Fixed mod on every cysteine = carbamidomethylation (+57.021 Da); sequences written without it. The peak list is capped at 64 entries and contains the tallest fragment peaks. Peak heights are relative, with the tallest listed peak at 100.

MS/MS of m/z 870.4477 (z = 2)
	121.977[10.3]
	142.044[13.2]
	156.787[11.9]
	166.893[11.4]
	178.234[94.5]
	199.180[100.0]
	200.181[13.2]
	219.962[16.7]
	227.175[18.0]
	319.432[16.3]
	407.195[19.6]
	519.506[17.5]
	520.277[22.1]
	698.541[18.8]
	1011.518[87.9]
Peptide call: LISSDNVGYASILMEK
Reliability: fairly confident
Other possibilities: n/a
Modified residues: none
Share of listed intensity explained: 53%
Backbone bonds with an ion: 4 of 15
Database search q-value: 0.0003
Protein match: Neutral ceramidase (LOC113497718, A0A7E5VXZ3)
Protein positions: 231-246
Species: Trichoplusia ni
Measured neutral mass: 1738.881 Da
Order not fixed by the main ion series: S3-V7, G8-I12, M14-K16
What each peak is:
199.180,a_2
227.175,b_2
407.195,y_3
520.277,y_4
1011.518,y_9

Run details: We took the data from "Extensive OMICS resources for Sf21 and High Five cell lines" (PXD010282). The study covers Spodoptera frugiperda and Trichoplusia ni. Cleavage enzyme: trypsin. Fragment peaks have been charge-reduced to 1+ wherever their charge could be determined.